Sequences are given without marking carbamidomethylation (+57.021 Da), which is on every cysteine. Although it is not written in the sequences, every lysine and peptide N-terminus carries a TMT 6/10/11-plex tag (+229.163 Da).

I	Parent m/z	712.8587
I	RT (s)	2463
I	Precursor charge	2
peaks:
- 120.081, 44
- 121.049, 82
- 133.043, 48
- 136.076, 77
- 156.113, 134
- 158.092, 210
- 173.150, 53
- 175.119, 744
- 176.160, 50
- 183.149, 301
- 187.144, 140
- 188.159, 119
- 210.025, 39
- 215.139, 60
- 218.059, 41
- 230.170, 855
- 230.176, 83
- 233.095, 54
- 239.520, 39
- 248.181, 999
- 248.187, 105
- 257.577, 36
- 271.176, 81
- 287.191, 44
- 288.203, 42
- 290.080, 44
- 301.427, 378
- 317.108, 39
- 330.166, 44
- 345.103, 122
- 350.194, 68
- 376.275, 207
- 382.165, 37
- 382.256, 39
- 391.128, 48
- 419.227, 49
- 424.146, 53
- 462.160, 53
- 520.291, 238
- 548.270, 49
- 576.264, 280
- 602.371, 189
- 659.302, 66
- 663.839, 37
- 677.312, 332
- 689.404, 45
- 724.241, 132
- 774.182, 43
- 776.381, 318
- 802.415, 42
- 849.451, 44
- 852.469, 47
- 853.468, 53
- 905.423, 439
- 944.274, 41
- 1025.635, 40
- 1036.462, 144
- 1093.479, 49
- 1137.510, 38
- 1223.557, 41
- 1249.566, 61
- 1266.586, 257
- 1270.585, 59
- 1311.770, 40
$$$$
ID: GCETVEMTLR
Chance of being right: 99%
Matched intensity: 47%
Bonds covered: 8 of 9
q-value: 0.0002
From protein: Signal-induced proliferation-associated 1-like protein 2 (Sipa1l2, Q80TE4)
Location: 946-955
Taxon: Mus musculus
Observed mass: 1423.703 Da
Stretches of unproven order: C2-E3
Assigned peaks: [(230.170, "cleaved tag"), (175.119, "y1"), (905.423, "b6"), (677.312, "b4"), (776.381, "b5"), (576.264, "b3"), (520.291, "y4"), (158.092, "y1-17"), (1036.462, "b7"), (271.176, "y2-17"), (659.302, "b4-18"), (419.227, "a2"), (548.270, "a3"), (391.128, "int(CET)"), (133.043, "immonium C(cam)"), (849.451, "y7"), (330.166, "int(ETV)"), (287.191, "b1"), (288.203, "y2"), (1137.510, "b8")]

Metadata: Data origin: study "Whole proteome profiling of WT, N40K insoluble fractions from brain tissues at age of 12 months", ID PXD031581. The biological source of the sample is Mus musculus. The sample: run type: fraction series; material: hippocampus; time: 12 months of age; extract: RIPA-insoluble fraction (8 M urea, 2% SDS); tmt mix: wild type and N40K transgenic; fraction: 28. The peptides result from digestion with trypsin. The spectra come from Q Exactive HF, and fragmentation was by HCD.